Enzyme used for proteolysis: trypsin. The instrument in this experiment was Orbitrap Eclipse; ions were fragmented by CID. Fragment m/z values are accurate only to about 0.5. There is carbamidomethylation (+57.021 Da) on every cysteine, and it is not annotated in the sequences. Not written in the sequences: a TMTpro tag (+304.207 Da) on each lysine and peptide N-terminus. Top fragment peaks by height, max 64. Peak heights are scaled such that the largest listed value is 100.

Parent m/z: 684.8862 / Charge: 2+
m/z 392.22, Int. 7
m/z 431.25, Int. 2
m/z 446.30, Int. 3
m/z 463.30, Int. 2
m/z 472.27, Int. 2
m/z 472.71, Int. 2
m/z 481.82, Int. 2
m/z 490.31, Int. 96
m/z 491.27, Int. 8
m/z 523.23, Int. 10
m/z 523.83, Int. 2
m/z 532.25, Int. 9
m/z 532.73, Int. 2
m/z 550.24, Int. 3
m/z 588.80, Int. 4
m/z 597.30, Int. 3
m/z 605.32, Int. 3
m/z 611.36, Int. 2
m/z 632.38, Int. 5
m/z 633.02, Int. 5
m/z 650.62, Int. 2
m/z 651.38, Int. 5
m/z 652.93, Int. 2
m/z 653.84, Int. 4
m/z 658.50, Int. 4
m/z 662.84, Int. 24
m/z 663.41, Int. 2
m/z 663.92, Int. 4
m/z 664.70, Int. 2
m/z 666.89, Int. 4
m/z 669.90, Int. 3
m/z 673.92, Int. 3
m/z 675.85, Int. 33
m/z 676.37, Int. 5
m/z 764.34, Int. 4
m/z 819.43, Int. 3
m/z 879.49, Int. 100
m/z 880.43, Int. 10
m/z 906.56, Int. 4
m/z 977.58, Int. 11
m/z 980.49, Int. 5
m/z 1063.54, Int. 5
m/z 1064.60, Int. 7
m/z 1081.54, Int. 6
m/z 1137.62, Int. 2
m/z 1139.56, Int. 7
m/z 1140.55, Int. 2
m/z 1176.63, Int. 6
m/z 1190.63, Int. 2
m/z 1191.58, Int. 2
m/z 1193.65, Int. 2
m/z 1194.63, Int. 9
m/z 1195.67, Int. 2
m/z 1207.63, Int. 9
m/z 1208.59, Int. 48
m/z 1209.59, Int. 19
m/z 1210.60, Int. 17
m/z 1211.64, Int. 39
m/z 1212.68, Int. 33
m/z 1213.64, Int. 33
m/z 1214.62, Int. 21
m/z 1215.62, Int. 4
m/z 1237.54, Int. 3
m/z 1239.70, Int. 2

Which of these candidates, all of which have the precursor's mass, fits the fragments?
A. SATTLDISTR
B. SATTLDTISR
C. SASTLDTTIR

It's C: SASTLDTTIR. A count of matched b and y ions gives 5 for A, 5 for B and 14 for C.

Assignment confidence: near certain
Marked peaks:
392.22 → b1
463.30 → b2
490.31 → y4
491.27 → y4 M+1
532.25 → b3-H2O
550.24 → b3
605.32 → y5
651.38 → b4
675.85 → precursor-H2O²⁺
764.34 → b5
819.43 → y7
879.49 → b6
880.43 → b6 M+1
906.56 → y8
977.58 → y9
980.49 → b7
1063.54 → b8-H2O
1081.54 → b8
1176.63 → b9-H2O
1194.63 → b9
1195.67 → b9 M+1